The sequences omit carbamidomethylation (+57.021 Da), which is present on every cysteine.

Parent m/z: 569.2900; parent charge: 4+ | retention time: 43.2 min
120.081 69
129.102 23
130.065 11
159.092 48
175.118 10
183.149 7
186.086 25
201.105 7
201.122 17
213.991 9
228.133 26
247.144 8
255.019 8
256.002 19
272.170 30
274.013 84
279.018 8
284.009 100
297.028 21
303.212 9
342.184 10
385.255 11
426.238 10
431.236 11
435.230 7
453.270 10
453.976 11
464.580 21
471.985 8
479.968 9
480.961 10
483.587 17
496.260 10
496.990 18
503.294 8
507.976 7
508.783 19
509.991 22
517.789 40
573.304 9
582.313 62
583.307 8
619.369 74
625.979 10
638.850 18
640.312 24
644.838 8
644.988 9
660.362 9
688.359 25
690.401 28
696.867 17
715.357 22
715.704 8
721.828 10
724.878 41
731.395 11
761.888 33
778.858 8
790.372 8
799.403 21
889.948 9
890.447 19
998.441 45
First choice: MPLGPSGWGDLEESKAPHLPR
Probability: 99%
Monoisotopic mass: 2273.1263 Da
Protein match: Zinc transporter ZIP5 (SLC39A5, Q6ZMH5)
Residues: 110-130
Taxon: Homo sapiens
Observed mass: 2273.131 Da
Order taken from the database: M1-L3, S6-G7, S14-K15, P17-H18
Peak annotations: 159.092 -> imm. W, 175.118 -> y1, 201.105 -> a2, 272.170 -> y2, 342.184 -> b3, 385.255 -> y3, 426.238 -> y11(3+), 453.270 -> y8(2+), 464.580 -> y12(3+), 483.587 -> y13(3+), 496.260 -> b5, 508.783 -> y9-18(2+), 517.789 -> y9(2+), 573.304 -> y10-18(2+), 582.313 -> y10(2+), 619.369 -> y5, 625.979 -> y17(3+), 638.850 -> y11(2+), 640.312 -> b7, 644.988 -> y18(3+), 690.401 -> y6, 724.878 -> y13(2+), 889.948 -> y16(2+), 890.447 -> y16(2+) M+1, 998.441 -> b10

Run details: Species of origin: Homo sapiens. Fragmented using HCD.